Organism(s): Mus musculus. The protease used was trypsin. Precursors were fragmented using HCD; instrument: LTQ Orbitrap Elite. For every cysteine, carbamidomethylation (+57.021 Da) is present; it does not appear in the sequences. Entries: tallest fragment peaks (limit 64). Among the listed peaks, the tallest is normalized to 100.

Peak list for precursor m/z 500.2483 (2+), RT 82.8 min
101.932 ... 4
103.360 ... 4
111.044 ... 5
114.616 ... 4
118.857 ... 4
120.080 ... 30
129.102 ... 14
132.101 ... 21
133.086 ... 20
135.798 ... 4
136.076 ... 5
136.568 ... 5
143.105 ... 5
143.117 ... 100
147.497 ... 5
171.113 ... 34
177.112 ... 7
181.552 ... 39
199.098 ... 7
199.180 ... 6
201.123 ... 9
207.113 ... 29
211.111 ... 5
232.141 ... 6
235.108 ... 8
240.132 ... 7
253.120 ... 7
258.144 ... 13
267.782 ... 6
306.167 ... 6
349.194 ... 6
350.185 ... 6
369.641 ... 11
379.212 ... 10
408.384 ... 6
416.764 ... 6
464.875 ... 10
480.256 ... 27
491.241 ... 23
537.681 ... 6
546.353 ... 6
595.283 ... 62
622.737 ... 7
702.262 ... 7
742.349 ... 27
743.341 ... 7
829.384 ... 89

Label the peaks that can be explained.
232.141 y2 +GR, 379.212 y3 +F, 480.256 y4 +T, 595.283 y5 +D, 742.349 y6 +F, 829.384 y7 +S, 171.113 b2 +GI, 258.144 b3 +S, 240.132 b3-H2O, 143.117 a2, 491.241 precursor-H2O++, 201.123 internal IS, 207.113 internal SF-CO, 235.108 internal SF, 120.080 F immonium

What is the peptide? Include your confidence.
GISFDTFGR
P(correct): 99%

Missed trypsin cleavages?
Count: 0.

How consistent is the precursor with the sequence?
Calculated m/z: 500.2483; error: -0.1 ppm.

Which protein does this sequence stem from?
Methionine--tRNA ligase, cytoplasmic (Mars1, Q68FL6), residues 350 to 358.

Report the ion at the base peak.
At m/z 143.117 the ion is a2, which denotes the first 2 residues (GI), charge 1+, minus CO.